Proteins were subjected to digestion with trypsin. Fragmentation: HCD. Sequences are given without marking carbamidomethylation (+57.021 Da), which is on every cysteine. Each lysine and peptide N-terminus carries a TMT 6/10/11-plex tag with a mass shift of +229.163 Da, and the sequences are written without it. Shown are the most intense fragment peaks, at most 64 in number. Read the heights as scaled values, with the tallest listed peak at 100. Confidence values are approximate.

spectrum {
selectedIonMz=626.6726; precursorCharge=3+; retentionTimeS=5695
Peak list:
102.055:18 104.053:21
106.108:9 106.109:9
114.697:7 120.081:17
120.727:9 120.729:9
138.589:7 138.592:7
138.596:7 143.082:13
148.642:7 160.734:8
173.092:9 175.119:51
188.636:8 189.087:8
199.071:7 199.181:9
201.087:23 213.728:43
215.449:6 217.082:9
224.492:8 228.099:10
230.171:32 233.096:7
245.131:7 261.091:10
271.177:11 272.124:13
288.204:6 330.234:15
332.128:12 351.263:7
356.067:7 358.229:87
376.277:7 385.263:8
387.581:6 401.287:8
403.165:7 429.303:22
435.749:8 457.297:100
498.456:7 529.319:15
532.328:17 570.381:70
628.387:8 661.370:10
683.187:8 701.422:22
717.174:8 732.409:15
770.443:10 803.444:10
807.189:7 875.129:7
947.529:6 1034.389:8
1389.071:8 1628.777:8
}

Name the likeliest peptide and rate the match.
1. QVLMSASEAAEMILR, 99%

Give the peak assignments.
y1	175.119
y2	288.204
y3	401.287
y4	532.328
y5	661.370
y6	732.409
y7	803.444
b1	358.229
b2	457.297
b3	570.381
b4	701.422
y2-NH3	271.177
b5-H2O	770.443
a1	330.234
a2	429.303
internal AA	143.082
internal EA-CO	173.092
internal SE-CO	189.087
internal SE-H2O	199.071
internal EA	201.087
internal SE	217.082
internal EM-CO	233.096
internal LM	245.131
internal EM	261.091
internal EAA	272.124
internal AEM	332.128
internal AAEM	403.165
imm E	102.055
imm M	104.053
tag ion	230.171

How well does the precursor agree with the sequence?
+0.3 ppm, based on a calculated m/z of 626.6724.

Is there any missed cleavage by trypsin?
No, none.